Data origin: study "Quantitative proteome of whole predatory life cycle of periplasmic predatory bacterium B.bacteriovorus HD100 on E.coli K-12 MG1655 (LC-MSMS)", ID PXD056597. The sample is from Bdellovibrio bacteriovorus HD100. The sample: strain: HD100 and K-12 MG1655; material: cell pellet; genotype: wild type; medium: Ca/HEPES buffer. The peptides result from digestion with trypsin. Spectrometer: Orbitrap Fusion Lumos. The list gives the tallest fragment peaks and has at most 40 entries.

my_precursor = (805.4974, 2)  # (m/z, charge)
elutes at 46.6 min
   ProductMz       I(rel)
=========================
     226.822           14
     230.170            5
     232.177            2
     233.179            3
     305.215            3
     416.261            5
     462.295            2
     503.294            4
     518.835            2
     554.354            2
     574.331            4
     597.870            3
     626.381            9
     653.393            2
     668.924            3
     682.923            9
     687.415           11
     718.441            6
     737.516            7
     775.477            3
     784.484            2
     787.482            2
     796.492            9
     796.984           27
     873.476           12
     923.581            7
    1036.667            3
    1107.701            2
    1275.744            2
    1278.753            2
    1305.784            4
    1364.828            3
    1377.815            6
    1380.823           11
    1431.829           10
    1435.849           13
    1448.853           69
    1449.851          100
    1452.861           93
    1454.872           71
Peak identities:
796.984 p-NH3++
873.476 y9
687.415 y7
796.492 p-H2O++
626.381 b7++
682.923 b8++
923.581 b3
737.516 b1
718.441 b9++
416.261 y4
503.294 y5
574.331 y6
1364.828 b8
1036.667 b4
597.870 b6++
305.215 intact tag
554.354 b5++
1107.701 b5
Ranking:
1) [+304.2071]-K[+304.2071]GEIASGIAR	firm
Modified residues: a TMTpro tag on the N-terminus and a TMTpro tag on K1; Chemical formula: C58[13C]14H126N16[15N]4O20; Precursor error: -0.4 ppm; Bond coverage: 8 of 9; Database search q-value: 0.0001; Protein match: Transcription termination/antitermination protein NusA (nusA, Q6MMS7); Position in protein: 140-149; Taxon: Bdellovibrio bacteriovorus; Observed mass: 1608.980 Da